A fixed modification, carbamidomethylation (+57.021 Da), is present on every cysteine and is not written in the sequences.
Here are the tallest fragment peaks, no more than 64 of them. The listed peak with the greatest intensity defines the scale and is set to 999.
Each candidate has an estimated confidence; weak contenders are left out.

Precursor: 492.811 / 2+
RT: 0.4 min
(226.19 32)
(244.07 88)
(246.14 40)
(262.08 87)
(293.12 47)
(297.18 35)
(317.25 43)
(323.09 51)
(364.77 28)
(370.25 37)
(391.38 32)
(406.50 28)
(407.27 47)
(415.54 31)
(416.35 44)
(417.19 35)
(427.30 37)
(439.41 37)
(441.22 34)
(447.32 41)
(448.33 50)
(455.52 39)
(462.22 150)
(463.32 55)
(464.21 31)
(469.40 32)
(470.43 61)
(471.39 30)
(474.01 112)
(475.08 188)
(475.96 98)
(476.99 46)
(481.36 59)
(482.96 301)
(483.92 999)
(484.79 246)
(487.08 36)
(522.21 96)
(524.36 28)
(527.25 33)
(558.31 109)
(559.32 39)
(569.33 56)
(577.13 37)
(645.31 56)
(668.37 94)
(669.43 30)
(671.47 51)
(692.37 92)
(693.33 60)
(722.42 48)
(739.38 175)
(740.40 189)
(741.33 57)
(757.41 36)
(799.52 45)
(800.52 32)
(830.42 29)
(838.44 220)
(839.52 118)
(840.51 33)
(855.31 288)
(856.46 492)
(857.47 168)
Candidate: KGQLAAVAVK, very strong
Modified residues: none | Calculated mass: 983.6128 Da | Matched intensity: 48% | Residues the ladder does not order: none
What each peak is: 244.07 = y5++, 246.14 = y2, 297.18 = b3-NH3, 317.25 = y3, 416.35 = y4, 427.30 = b4, 483.92 = prec-H2O++, 558.31 = y6, 559.32 = y6 isotope, 569.33 = b6, 668.37 = b7, 669.43 = b7 isotope, 671.47 = y7, 722.42 = b8-NH3, 739.38 = b8, 799.52 = y8, 838.44 = b9, 839.52 = b9 isotope, 856.46 = y9, 857.47 = y9 isotope

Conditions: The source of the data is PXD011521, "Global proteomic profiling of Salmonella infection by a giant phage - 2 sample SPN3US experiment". The peptides result from digestion with trypsin. Mass spectrometer used: LTQ Orbitrap Velos. MS2 resolution: low (0.5 m/z tolerance).